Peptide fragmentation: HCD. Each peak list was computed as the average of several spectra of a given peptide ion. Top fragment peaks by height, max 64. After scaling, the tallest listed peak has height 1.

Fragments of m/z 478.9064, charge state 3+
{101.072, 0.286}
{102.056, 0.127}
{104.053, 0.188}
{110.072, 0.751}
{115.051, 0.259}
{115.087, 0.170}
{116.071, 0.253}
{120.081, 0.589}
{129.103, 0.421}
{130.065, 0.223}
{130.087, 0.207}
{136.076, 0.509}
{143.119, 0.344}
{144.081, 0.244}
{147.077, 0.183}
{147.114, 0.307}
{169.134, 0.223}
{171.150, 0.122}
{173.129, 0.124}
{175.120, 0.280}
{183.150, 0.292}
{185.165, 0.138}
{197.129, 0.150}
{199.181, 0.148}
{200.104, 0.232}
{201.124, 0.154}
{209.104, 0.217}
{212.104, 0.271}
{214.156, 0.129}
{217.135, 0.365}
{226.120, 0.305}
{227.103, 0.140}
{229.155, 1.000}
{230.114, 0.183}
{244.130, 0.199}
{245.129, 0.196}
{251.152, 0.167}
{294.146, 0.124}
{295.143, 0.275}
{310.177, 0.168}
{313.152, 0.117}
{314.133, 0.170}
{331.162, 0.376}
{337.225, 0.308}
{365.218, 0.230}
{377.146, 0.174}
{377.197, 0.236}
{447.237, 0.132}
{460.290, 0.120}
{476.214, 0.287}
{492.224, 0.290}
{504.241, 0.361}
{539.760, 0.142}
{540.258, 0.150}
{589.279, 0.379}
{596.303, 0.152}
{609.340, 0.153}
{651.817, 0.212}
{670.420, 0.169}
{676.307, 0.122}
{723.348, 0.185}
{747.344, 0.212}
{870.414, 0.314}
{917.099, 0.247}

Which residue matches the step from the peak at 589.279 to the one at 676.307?
They sit 87.028 apart, and that matches serine (S) (residue mass 87.032).

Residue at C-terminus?
It is arginine (R).

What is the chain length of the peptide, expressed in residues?
Number of residues: 13.

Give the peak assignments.
immonium M = 104.053, immonium F = 120.081, y1 = 175.120, y5^2 = 295.143, b3 = 377.146, y3 = 377.197, b4 = 476.214, y4 = 492.224, y5 = 589.279, y6 = 676.307, y7 = 747.344

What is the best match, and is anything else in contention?
NFDVVIASPDAMR, probability 99%

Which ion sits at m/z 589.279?
The signal at m/z 589.279 is annotated y5: the last 5 residues (PDAMR), charge 1+.

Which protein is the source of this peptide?
Large ribosomal subunit protein uL1 (rplA, P0A7L0), residues 110 to 122.